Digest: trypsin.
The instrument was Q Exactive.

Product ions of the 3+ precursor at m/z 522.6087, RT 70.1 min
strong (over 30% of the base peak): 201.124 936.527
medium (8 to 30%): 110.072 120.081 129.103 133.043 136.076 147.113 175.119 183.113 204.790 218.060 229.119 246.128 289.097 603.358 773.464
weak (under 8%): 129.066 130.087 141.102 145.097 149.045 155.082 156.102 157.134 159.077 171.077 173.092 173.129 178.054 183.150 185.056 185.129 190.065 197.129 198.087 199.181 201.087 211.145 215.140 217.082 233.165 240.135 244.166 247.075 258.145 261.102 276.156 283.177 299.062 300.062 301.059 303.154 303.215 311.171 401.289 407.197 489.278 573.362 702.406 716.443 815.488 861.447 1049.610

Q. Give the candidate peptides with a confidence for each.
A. DLAGC(cam)IYGLSNVKR - 0.99

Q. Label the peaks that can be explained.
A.
ion	m/z
a2	201.12
y8	936.53
b2	229.12
y7	773.46
immonium Y	136.08
int. AGC(cam)	289.10
y1	175.12
immonium C(cam)	133.04
y5	603.36
int. GC(cam)	218.06
int. GLS-H2O	240.14
y9	1049.61
int. GLS	258.15
y6	716.44
int. LA-CO	157.13
int. AG	129.07
int. LA	185.13
int. GC(cam)-CO	190.07
y2	303.22

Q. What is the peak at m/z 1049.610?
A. The annotation at m/z 1049.610 is y9, which stands for the last 9 residues (IYGLSNVKR), charge 1+.

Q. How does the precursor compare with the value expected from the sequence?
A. Calculated m/z 522.6083 implies an error of +0.7 ppm.

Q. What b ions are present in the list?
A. b2.

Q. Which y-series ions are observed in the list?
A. y1, y2, y5, y6, y7, y8 and y9.